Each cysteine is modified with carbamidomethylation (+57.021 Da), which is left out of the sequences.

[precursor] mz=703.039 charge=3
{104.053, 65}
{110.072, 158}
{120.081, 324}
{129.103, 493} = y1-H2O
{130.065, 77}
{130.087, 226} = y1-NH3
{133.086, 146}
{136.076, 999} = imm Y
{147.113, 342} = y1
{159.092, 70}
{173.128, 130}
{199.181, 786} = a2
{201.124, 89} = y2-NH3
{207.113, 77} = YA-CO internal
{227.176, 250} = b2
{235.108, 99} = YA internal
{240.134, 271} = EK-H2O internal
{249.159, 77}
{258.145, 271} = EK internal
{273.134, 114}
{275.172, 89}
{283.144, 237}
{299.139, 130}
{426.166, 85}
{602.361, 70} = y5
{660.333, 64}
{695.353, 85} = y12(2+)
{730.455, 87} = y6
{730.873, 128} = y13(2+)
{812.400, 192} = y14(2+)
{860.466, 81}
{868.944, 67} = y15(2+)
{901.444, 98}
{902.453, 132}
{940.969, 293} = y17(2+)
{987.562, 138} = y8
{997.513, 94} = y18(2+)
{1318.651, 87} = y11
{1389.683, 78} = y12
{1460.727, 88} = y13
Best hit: ILGSLYAASEDQEKRDIAK
Match confidence: 99%
Modified residues: none
Formula: C91H151N25O32
Monoisotopic mass: 2106.0957 Da
Intensity explained: 72%
Protein match: RNA polymerase-associated protein CTR9 homolog (Ctr9, Q62018)
Residues: 380-398
Protein's organism: Mus musculus
Measured neutral mass: 2106.095 Da

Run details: The biological material was derived from Mus musculus. The digestion used trypsin. Which fragmentation method? HCD.